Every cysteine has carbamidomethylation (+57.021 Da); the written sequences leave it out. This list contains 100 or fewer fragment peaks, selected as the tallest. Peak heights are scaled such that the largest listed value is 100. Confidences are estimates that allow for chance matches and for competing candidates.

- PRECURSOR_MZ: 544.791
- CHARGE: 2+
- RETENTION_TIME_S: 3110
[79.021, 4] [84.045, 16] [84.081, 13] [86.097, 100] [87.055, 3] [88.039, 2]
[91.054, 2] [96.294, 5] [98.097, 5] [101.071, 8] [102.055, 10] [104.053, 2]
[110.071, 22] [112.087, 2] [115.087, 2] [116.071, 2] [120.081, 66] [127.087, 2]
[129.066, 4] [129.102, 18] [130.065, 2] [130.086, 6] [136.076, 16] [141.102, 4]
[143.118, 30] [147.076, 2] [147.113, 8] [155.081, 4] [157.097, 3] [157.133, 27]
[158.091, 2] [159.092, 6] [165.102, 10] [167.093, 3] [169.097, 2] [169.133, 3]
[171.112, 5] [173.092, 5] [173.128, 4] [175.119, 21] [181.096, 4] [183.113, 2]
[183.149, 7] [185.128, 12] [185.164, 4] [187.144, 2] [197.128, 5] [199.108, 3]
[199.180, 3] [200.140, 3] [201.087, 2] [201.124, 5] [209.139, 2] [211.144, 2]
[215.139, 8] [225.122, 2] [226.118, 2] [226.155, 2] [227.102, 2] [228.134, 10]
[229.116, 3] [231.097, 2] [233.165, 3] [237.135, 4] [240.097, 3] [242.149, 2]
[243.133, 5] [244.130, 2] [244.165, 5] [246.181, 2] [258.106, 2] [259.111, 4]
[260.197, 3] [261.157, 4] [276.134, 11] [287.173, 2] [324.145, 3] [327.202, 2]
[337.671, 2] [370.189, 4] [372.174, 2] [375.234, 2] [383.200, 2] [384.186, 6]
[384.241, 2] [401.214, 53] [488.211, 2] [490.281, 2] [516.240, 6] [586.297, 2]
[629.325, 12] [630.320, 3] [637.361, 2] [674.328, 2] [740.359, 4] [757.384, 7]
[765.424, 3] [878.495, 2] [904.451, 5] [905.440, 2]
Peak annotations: imm E-H2O (84.045) | imm L/I (86.097) | imm D (88.039) | imm Q (101.071) | imm E (102.055) | imm R-NH3 (112.087) | imm F (120.081) | a2 (157.133) | y1-NH3 (158.091) | y1 (175.119) | b2 (185.128) | int. PE-CO (199.108) | int. LD-CO (201.124) | int. PE (227.102) | int. LD (229.116) | int. QL (242.149) | int. FQ (276.134) | y6-H2O²⁺ (370.189) | y3-H2O (383.200) | y3-NH3 (384.186) | y3 (401.214) | y4 (516.240) | y5 (629.325) | y6-NH3 (740.359) | y6 (757.384) | y7 (904.451)
Proposed peptide: ALFQLDPER
How sure: 0.99
PTMs: none
Molecular formula: C49H77N13O15
Explained intensity: 55%
Backbone bonds with an ion: 6 of 8
Protein's organism: Escherichia coli
Precursor neutral mass: 1087.567 Da
Order not fixed by the main ion series: A1-L2, P7-E8

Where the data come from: Source species: Escherichia coli. Protease: trypsin. MS instrument: Q Exactive | fragmentation: HCD.